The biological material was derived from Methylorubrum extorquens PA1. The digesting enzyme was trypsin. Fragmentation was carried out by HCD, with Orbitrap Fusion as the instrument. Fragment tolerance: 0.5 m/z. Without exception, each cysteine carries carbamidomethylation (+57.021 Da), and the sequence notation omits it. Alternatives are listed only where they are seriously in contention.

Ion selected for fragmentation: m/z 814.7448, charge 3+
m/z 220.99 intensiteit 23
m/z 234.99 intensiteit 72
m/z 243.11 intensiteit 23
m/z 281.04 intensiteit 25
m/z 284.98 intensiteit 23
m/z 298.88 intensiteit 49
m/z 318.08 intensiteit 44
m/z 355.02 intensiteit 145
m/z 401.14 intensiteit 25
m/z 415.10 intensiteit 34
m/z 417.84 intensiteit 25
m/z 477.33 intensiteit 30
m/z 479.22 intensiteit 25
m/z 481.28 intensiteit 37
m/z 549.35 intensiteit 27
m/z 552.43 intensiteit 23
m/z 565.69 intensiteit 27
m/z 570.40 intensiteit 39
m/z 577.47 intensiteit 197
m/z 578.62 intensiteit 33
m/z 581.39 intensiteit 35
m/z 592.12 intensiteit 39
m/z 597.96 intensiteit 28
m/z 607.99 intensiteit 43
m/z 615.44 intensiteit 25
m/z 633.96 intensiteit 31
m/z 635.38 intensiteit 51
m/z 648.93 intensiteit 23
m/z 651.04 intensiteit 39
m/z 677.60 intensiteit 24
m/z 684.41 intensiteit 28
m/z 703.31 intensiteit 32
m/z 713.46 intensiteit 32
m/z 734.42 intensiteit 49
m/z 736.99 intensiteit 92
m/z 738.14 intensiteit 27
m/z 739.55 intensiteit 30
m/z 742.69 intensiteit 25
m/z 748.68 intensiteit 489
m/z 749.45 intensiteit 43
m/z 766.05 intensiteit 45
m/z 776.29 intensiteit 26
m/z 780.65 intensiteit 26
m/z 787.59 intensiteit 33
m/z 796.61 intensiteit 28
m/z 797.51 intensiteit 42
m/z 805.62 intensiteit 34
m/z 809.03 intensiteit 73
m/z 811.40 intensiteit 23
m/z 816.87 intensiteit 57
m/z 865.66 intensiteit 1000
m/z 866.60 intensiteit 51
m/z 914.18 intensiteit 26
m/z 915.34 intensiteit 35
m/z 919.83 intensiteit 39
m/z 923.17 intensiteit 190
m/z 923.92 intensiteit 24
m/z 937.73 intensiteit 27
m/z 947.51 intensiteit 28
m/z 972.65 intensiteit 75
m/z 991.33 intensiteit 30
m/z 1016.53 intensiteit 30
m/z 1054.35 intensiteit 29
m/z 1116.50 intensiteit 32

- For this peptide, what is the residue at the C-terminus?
  Arginine (R).

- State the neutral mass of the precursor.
  The expression (m/z − 1.00728) × 3 evaluates to 2441.213 Da.

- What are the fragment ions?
  234.99 b2 | 577.47 y15^3 | 581.39 y5 | 635.38 y11^2 | 713.46 b6 | 736.99 y19^3 | 748.68 y13^2 | 865.66 y15^2 | 923.17 y16^2 | 947.51 b8 | 972.65 y17^2

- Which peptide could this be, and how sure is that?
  {"FSTYVDPHPESGPQYRPLVPR": "99%"}